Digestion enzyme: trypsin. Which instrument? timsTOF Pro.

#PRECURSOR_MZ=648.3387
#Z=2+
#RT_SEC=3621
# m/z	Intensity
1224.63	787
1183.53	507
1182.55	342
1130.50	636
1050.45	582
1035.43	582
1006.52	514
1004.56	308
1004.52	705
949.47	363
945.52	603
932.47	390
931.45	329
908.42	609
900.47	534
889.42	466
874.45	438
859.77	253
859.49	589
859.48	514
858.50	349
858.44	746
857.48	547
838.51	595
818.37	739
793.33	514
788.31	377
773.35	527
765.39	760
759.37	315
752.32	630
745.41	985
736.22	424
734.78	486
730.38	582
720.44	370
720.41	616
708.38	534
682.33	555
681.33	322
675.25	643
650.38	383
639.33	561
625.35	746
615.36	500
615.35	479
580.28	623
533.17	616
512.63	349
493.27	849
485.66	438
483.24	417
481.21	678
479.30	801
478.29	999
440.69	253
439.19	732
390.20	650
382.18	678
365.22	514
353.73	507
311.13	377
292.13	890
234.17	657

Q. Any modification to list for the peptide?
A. None to report.

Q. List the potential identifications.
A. AGYFLEHLAFK [98%]

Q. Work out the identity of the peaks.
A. 365.22 is y3, 478.29 is y4, 615.36 is y5, 857.48 is y7, 1004.56 is y8, 1224.63 is y10, 292.13 is b3, 439.19 is b4, 681.33 is b6, 818.37 is b7, 931.45 is b8, 639.33 is p-18^2+

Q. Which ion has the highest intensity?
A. The ion y4 accounts for m/z 478.29: the last 4 residues (LAFK), charge 1+.

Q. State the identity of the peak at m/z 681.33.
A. m/z 681.33 is labelled b6, which refers to the first 6 residues (AGYFLE), charge 1+.